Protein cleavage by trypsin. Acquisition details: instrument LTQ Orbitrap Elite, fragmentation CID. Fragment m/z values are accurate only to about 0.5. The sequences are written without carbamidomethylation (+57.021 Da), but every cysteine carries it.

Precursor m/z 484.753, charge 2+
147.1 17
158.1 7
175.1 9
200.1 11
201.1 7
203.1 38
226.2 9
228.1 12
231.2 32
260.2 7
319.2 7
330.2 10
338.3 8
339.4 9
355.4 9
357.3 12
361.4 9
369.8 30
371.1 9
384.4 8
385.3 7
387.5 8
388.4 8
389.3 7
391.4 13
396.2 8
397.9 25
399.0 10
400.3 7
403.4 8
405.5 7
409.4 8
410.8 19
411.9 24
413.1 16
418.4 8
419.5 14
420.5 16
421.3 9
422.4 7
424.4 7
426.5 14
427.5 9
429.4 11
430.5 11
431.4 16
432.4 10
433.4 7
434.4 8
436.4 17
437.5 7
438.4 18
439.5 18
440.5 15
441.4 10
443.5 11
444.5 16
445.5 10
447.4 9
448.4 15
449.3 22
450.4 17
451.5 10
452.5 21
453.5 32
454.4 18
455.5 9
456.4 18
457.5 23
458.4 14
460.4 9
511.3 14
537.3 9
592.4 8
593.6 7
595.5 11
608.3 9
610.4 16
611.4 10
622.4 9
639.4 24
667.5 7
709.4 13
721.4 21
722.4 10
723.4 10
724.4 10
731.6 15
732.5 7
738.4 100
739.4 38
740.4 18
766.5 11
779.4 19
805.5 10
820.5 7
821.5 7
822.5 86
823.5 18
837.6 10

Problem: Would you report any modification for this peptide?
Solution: None.

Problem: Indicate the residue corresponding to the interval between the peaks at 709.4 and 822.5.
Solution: Spacing 113.1 -> leucine or isoleucine (L/I), residue mass 113.1.

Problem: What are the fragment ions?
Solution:
147.1,y1+
260.2,y2+
511.3,y4+
639.4,y5+
738.4,y6+
369.8,y6++
231.2,b2+
330.2,b3+
709.4,b6+
822.5,b7+
721.4,y6-NH3+
820.5,y7-NH3+
203.1,a2+
722.4,y6-NH3+ iso1
739.4,y6+ iso1
823.5,b7+ iso1

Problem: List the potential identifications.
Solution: MVVQHNLQ - firm

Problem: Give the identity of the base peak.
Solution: What appears at m/z 738.4 is y6+, namely the last 6 residues (VQHNLQ), charge 1+.

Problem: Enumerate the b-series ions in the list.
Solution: b2, b3, b6 and b7.